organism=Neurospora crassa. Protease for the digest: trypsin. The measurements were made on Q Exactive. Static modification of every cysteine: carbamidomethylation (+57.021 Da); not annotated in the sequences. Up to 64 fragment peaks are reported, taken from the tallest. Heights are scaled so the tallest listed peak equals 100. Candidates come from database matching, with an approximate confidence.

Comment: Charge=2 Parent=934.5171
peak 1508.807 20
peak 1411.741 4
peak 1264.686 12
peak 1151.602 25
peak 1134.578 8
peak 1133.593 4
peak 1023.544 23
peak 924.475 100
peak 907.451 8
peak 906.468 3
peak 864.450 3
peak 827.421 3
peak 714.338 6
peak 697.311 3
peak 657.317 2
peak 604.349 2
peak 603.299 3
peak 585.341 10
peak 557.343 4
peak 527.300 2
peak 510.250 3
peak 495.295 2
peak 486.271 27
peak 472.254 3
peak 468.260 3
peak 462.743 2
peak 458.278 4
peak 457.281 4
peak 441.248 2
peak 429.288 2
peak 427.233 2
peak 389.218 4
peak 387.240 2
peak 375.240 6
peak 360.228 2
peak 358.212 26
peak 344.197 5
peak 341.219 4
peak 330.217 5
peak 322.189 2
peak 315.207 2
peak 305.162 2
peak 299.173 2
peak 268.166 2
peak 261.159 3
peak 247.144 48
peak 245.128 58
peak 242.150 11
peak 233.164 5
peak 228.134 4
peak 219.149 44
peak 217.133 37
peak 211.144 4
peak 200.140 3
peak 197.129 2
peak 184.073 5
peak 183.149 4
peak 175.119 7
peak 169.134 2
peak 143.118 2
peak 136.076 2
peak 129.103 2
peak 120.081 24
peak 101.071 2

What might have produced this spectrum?
VFIPFIQVPIGFGMFR [secure, 99%]

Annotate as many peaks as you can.
y8 at 924.48, PF internal at 245.13, b2 at 247.14, a2 at 219.15, PF-28 internal at 217.13, PFIQ internal at 486.27, FIP internal at 358.21, y10 at 1151.60, immonium F at 120.08, y9 at 1023.54, y13 at 1508.81, y11 at 1264.69, IQ internal at 242.15, PFIQV internal at 585.34, y10-17 at 1134.58, y8-17 at 907.45, y1 at 175.12, y6 at 714.34, FI-28 internal at 233.16, QV internal at 228.13, IP-28 internal at 183.15, b4 at 457.28, IQV internal at 341.22, IP internal at 211.14, FIQ internal at 389.22, y4 at 510.25, FI internal at 261.16, QV-28 internal at 200.14, y7 at 827.42, PIGFG internal at 472.25, PIGFGM internal at 603.30, y6-17 at 697.31, immonium Q at 101.07, b3 at 360.23, PIG internal at 268.17, y2-17 at 305.16, y5 at 657.32, a4 at 429.29, y2 at 322.19, VP-28 internal at 169.13, VP internal at 197.13, b5 at 604.35, y8^2+ at 462.74